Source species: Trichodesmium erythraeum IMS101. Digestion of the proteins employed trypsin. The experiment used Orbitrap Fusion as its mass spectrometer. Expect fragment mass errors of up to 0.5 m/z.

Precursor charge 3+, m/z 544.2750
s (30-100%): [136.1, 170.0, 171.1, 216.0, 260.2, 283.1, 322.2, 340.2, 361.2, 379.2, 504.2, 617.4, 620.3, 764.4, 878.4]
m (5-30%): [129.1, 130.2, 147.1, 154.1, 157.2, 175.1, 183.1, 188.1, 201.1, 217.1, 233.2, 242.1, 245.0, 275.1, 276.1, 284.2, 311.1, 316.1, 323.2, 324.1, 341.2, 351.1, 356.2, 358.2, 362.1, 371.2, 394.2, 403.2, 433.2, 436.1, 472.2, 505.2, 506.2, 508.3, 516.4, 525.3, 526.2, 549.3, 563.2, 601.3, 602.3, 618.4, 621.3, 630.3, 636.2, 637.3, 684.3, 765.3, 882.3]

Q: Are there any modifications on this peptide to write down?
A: No, there is none to report.

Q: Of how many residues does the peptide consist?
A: A total of 13 residues.

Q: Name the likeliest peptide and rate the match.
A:
1. NTYFQVNFLDELK: 99%

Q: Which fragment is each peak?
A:
mz,ion
136.1,immonium Y
147.1,y1
188.1,a2
216.0,b2
242.1,y2-H2O
260.2,y2
351.1,a3
361.2,b3-H2O
379.2,b3
504.2,y4
505.2,y4 isotope
526.2,b4
617.4,y5
618.4,y5 isotope
636.2,b5-H2O
764.4,y6
765.3,y6 isotope
878.4,y7

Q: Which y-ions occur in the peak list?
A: y1, y2, y4, y5, y6 and y7.

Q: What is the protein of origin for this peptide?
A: Hemolysin-type calcium-binding region (Tery_0419, Q119E3), residues 280 to 292; number of other genes with the same peptide: 1.

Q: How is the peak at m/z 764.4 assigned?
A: m/z 764.4 corresponds to y6, i.e. the last 6 residues (FLDELK), charge 1+.

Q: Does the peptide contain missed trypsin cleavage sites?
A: It has none.